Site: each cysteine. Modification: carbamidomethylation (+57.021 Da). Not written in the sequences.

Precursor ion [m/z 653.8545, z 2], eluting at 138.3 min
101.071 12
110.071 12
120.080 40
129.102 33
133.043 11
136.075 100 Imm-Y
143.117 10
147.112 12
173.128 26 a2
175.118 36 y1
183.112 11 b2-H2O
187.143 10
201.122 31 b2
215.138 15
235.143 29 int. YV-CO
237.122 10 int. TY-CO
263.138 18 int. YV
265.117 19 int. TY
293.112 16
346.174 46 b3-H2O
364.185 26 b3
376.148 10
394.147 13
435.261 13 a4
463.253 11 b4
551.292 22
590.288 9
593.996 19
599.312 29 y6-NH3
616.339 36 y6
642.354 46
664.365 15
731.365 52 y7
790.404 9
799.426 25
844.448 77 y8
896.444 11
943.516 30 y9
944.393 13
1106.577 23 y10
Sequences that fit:
#1 VTYVIDGQ(deam)GVVR - 0.85
Monoisotopic mass: 1305.6929 Da; Share of listed intensity explained: 63%; Backbone bonds with an ion: 6 of 11; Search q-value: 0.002; Precursor neutral mass: 1305.694 Da; Order not fixed by the main ion series: V1-T2, G7-V11

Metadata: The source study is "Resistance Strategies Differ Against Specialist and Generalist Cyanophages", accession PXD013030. Sample conditions: organism: Synechococcus; treatment: cyanophage infection. The peptides result from digestion with trypsin. Instrument: Q Exactive (fragmentation by HCD).